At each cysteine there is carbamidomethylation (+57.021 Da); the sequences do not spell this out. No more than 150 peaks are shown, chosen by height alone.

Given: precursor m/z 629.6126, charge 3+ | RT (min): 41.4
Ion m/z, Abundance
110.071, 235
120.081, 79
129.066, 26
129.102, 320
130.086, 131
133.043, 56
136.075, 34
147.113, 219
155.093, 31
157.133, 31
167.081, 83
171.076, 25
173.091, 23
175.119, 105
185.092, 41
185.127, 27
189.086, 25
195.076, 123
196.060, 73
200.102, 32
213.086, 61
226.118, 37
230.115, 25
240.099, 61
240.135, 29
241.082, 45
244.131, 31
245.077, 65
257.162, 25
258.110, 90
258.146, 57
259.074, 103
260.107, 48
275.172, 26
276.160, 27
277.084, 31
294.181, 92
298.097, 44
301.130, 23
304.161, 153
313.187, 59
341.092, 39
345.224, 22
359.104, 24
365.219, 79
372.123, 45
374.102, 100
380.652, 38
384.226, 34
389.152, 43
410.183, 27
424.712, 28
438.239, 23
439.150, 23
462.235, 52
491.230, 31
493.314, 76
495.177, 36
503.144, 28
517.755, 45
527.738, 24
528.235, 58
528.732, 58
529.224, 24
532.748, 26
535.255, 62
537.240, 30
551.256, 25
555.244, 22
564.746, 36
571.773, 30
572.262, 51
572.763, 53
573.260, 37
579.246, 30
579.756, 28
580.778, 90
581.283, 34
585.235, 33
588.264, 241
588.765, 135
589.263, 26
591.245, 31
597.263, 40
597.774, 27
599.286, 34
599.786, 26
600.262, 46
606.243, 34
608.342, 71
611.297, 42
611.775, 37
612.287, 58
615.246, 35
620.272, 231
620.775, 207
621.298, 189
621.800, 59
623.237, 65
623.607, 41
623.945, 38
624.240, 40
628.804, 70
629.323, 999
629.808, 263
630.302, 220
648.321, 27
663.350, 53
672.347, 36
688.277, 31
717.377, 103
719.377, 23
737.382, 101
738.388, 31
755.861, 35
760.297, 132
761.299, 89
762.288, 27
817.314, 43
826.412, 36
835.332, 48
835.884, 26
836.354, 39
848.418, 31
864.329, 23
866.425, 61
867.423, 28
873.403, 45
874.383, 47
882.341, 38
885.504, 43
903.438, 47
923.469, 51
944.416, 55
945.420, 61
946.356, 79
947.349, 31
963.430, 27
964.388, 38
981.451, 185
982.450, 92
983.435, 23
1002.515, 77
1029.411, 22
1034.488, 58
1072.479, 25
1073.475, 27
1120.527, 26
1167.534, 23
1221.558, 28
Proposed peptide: ESCSQKDEPYKMQEK (99%)
Modified residues: only the fixed ones | Chemical formula: C77H123N21O30S2 | Calculated mass: 1885.8186 Da | Cleavages seen: 11 of 14 | Protein: Sodium/myo-inositol cotransporter (Slc5a3, Q9JKZ2) | Position in protein: 556-570 | Order not fixed by the main ion series: E1-S2, S4-Q5, M12-Q13
Explained peaks: 129.102 is y1-18 | 147.113 is y1 | 130.086 is y1-17 | 946.356 is b8-18 | 535.255 is y4 | 1034.488 is y8-18 | 258.146 is y2-18 | 133.043 is imm C(cam) | 663.350 is y5 | 462.235 is y7^2 | 923.469 is y7 | 835.332 is b7 | 517.755 is y8-18^2 | 817.314 is b7-18 | 623.607 is precursor-18^3 | 623.945 is precursor-18^3 iso1 | 826.412 is y6 | 755.861 is y12^2 | 136.075 is imm Y | 276.160 is y2 | 648.321 is y10^2 | 835.884 is y13^2 | 189.086 is a2 | 359.104 is b3-18 | 1167.534 is y9

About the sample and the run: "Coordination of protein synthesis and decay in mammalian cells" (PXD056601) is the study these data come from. Sample source (organism): Mus musculus. Enzymatic digestion was performed using trypsin. The mass spectrometer used was Orbitrap Exploris 480, with HCD as the fragmentation method.